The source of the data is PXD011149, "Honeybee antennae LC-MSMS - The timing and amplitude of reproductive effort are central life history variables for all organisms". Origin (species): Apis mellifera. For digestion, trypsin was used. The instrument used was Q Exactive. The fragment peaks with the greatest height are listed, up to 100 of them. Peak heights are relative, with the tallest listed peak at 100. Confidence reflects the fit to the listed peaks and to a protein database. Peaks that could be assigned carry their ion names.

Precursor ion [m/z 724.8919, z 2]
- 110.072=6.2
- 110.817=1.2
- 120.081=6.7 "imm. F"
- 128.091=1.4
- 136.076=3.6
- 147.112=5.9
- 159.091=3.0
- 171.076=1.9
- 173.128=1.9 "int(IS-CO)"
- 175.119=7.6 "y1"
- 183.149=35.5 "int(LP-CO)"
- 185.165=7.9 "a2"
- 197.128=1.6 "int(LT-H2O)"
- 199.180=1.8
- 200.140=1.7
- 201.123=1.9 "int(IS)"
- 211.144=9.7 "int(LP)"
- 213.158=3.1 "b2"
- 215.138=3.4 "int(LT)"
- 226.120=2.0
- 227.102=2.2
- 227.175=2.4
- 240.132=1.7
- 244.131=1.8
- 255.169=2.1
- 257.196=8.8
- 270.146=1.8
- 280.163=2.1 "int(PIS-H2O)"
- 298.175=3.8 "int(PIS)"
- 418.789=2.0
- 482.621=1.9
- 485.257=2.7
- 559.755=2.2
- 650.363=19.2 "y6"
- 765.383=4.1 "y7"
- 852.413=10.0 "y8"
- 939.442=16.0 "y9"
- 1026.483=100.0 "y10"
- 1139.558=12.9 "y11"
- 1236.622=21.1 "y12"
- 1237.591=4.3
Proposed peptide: VLPISSSDGGFLTR 99%
Modified residues: none | Cleavages seen: 8 of 13 | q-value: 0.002 | From protein: 3-ketoacyl-CoA thiolase, mitochondrial (408291, A0A7M7R2I6) | Residues: 60-73 | Termini: one end was not made by the enzyme | Order taken from the database: V1-L2, G9-T13